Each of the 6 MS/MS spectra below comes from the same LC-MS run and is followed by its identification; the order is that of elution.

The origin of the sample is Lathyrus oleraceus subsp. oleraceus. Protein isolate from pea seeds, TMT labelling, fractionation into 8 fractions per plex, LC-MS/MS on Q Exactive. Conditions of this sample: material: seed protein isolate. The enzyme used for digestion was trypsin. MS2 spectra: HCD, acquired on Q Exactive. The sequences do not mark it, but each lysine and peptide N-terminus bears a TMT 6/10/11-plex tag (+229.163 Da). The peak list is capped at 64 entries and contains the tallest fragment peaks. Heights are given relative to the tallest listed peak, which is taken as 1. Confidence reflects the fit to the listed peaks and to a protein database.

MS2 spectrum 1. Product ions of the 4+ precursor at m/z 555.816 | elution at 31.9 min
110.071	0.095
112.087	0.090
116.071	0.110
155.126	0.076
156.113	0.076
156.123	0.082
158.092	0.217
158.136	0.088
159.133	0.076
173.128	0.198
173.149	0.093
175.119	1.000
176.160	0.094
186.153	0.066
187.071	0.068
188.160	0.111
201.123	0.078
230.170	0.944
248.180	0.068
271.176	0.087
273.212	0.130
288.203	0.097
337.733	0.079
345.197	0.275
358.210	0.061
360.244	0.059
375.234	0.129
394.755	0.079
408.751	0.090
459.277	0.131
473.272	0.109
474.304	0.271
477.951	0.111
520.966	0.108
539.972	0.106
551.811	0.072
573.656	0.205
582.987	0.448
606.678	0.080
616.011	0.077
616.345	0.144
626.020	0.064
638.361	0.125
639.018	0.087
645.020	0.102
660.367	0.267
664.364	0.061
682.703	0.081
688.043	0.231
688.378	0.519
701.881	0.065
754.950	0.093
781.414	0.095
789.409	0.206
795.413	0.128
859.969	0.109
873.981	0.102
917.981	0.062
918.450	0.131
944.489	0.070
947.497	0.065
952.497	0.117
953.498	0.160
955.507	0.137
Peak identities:
175.119  y1
288.203  y2
375.234  y3
474.304  y4
660.367  y6
789.409  y7
918.450  y8
638.361  y9 2+
626.020  y12 3+
345.197  b1
408.751  b3 2+
473.272  b4 2+
477.951  b6 3+
520.966  b7 3+
539.972  b8 3+
873.981  b9 2+
582.987  b9 3+
616.011  b10 3+
645.020  b11 3+
158.092  y1-NH3
271.176  y2-NH3
358.210  y3-NH3
173.128  internal SI-CO
187.071  internal EG
201.123  internal SI
112.087  imm(R-NH3)
230.170  cleaved tag
616.345  b10 3+ 13C
Possible identities:
- DKNEKEEGEVSIR, 0.99
Monoisotopic mass: 2219.2366 Da
Observed mass: 2219.235 Da

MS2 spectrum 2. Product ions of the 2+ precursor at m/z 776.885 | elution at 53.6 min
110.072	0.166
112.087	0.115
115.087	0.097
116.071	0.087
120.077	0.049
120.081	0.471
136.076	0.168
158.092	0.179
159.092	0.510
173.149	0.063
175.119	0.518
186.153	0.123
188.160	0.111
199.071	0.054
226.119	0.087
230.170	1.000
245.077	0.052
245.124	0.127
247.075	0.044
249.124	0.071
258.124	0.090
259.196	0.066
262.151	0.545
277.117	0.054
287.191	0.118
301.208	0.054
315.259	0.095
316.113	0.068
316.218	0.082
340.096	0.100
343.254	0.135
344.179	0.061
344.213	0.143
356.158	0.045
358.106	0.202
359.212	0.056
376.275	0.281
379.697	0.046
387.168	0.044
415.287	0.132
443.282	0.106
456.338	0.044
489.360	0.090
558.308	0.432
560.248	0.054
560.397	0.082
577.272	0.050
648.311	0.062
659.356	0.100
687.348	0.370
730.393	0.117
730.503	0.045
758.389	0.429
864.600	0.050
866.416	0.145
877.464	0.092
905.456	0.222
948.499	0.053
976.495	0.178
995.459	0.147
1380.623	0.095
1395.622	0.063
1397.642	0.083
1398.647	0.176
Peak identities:
175.119  y1
262.151  y2
577.272  y4
648.311  y5
866.416  y7
995.459  y8
287.191  b1
344.213  b2
443.282  b3
558.308  b4
687.348  b5
758.389  b6
905.456  b7
976.495  b8
158.092  y1-NH3
245.124  y2-NH3
560.248  y4-NH3
259.196  a1
316.218  a2
415.287  a3
659.356  a5
730.393  a6
877.464  a7
948.499  a8
245.077  internal DE
258.124  internal AW
316.113  internal DEA
387.168  internal AWE
112.087  imm(R-NH3)
120.081  imm(F)
159.092  imm(W)
230.170  cleaved tag
Possible identities:
- GGVDEAFAWESR, 0.99
Monoisotopic mass: 1551.7521 Da
Observed mass: 1551.755 Da

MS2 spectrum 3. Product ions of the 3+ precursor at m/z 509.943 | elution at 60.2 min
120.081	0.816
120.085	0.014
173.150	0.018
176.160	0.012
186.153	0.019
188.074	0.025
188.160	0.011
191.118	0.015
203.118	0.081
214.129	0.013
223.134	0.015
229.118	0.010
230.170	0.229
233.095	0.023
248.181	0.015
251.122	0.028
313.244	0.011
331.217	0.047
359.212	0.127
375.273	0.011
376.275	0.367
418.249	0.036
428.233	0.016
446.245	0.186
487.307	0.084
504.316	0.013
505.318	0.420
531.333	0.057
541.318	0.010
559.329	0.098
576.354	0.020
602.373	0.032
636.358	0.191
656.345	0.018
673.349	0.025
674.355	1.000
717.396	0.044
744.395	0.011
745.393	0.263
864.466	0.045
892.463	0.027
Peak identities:
376.275  y1
505.318  y2
636.358  y3
359.212  b1
446.245  b2
559.329  b3
674.355  b4
745.393  b5
892.463  b6
487.307  y2-H2O
428.233  b2-H2O
541.318  b3-H2O
656.345  b4-H2O
331.217  a1
418.249  a2
531.333  a3
717.396  a5
864.466  a6
229.118  internal LD
120.081  imm(F)
230.170  cleaved tag
Possible identities:
- ESLDAFMEK, 0.99
Monoisotopic mass: 1526.8056 Da
Observed mass: 1526.807 Da

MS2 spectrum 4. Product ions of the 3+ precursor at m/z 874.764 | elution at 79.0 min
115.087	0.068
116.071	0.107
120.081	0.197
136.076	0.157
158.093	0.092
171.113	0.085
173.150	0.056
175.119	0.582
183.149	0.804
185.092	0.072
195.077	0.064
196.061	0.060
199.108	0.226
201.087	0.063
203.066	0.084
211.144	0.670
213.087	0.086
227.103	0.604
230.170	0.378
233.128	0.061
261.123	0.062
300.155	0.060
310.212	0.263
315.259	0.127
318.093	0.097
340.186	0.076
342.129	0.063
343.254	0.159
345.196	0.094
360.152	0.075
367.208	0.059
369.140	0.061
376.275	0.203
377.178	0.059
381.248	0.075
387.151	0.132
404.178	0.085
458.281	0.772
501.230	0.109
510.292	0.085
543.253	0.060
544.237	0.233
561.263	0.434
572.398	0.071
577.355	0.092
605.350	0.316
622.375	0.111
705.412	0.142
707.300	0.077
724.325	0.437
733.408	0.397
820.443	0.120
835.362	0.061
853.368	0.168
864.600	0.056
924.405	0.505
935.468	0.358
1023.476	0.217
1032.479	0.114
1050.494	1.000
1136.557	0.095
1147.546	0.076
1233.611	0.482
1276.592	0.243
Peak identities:
175.119  y1
377.178  y3
561.263  y5
724.325  y6
853.368  y7
924.405  y8
1023.476  y9
1136.557  y10
1233.611  y11
343.254  b1
458.281  b2
605.350  b3
733.408  b4
820.443  b5
935.468  b6
1050.494  b7
1147.546  b8
1276.592  b9
158.093  y1-NH3
360.152  y3-NH3
543.253  y5-H2O
544.237  y5-NH3
707.300  y6-NH3
835.362  y7-H2O
1032.479  b7-H2O
315.259  a1
577.355  a3
705.412  a4
171.113  internal VA
183.149  internal LP-CO
185.092  internal PS
199.108  internal PE-CO
201.087  internal AE
203.066  internal SD
211.144  internal LP
213.087  internal DP
227.103  internal PE
233.128  internal YP-CO
261.123  internal YP
300.155  internal VAE
310.212  internal PLV
318.093  internal SDD
340.186  internal PEL
342.129  internal DPE
381.248  internal PLVA
387.151  internal PSSD
510.292  internal PLVAE
120.081  imm(F)
136.076  imm(Y)
230.170  cleaved tag
Possible identities:
- LDFQSDDPELPLVAEYPSSDR, 0.99
Monoisotopic mass: 2621.2700 Da
Observed mass: 2621.270 Da

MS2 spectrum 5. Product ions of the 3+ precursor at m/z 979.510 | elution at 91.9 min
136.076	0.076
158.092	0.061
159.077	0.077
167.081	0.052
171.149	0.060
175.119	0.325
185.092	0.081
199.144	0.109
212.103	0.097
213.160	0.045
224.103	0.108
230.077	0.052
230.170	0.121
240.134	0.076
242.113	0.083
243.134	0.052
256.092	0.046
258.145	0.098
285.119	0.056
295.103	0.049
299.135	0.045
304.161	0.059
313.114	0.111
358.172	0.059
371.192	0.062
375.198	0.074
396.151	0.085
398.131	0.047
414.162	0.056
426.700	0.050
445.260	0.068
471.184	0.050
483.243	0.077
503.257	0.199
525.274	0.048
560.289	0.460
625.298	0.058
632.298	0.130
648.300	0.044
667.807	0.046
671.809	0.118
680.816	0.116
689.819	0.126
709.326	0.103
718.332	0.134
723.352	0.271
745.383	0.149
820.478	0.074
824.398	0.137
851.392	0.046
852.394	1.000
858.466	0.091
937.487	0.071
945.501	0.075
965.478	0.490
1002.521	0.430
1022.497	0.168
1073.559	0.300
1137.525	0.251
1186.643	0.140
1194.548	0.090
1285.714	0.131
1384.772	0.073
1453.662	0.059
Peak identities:
175.119  y1
304.161  y2
375.198  y3
503.257  y4
632.298  y5
745.383  y6
858.466  y7
945.501  y8
1002.521  y9
1073.559  y10
1186.643  y11
1285.714  y12
1384.772  y13
445.260  b2
560.289  b3
723.352  b4
852.394  b5
965.478  b6
1022.497  b7
1137.525  b8
1194.548  b9
1453.662  b12
158.092  y1-NH3
358.172  y3-NH3
824.398  a5
937.487  a6
159.077  internal GT
171.149  internal VV-CO
199.144  internal VV
213.160  internal VL
230.077  internal GDG
240.134  internal TGV-H2O
243.134  internal EI
258.145  internal TGV
371.192  internal LEQ
136.076  imm(Y)
230.170  cleaved tag
Possible identities:
- SQDYEIGDGTTGVVVLAGSLLEQAER, 0.99
Monoisotopic mass: 2935.4978 Da
Observed mass: 2935.508 Da

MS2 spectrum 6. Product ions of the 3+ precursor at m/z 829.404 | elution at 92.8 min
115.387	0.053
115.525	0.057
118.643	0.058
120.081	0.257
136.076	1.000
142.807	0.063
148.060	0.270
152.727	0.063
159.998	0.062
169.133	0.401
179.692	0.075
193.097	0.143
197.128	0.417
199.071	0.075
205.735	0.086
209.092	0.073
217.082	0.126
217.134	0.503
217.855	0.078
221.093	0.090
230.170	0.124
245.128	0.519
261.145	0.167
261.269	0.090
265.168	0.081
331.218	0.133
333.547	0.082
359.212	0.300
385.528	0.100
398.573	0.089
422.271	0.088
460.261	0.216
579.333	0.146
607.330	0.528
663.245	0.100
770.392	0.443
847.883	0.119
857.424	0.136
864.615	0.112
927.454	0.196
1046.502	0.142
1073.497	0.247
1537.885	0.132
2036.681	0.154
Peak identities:
148.060  y1
261.145  y2
359.212  b1
460.261  b2
607.330  b3
770.392  b4
857.424  b5
1073.497  b7
331.218  a1
579.333  a3
169.133  internal PV-CO
193.097  internal GY-CO
197.128  internal PV
199.071  internal SE-H2O
217.082  internal SE
217.134  internal PF-CO
221.093  internal GY
245.128  internal PF
120.081  imm(F)
136.076  imm(Y)
230.170  cleaved tag
Possible identities:
- ETFYSSEPVIGYTDYPFLE, 0.90
Monoisotopic mass: 2485.1780 Da
Observed mass: 2485.190 Da